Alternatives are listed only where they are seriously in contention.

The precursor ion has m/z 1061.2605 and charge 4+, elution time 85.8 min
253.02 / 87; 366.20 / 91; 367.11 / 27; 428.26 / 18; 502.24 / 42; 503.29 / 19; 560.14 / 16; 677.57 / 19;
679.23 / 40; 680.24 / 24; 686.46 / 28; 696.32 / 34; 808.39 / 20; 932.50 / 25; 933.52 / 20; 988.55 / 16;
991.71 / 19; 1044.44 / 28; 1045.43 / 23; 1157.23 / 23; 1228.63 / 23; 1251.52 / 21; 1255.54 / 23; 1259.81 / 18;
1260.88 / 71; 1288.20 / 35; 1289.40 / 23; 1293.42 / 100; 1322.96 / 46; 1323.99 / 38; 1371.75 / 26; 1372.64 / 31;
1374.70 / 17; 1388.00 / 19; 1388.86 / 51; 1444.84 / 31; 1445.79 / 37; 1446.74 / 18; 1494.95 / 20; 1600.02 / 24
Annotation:
y4: 502.24
y6: 696.32
y8: 932.50
y12: 1371.75
y12++: 686.46
y24++: 1322.96
y25++: 1388.86
y26++: 1444.84
y27++: 1494.95
y29++: 1600.02
y33+++: 1228.63
y34+++: 1260.88
y35+++: 1293.42
b2: 253.02
b3: 366.20
b5: 560.14
b9: 1044.44
b12++: 677.57
b3 isotope: 367.11
y4 isotope: 503.29
b9 isotope: 1045.43
Suggested sequence: DHLPPPEEEPLVLMCGPPPMIQYACLPNLDHVGHPTER
Reliability: 90%
Molecular formula: C188H289N49O55S4
Explained intensity: 64%
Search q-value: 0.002
Protein's organism: Homo sapiens
Stretches of unproven order: D1-H2, P6-E9, P10-L11, C15-L26, P27-D30, H31-V32, G33-H34, P35-R38

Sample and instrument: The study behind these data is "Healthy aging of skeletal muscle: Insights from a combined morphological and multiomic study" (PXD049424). The biological material was derived from Homo sapiens. Sample details: material: skeletal muscle biopsy; clinical group: healthy (no neuromuscular disorder); extract: whole tissue protein lysate, tryptic digest. The proteins had been digested by trypsin. The mass spectrometer used was Orbitrap Fusion Lumos, with HCD as the fragmentation method. The fragment scans are low resolution (about ±0.5 m/z).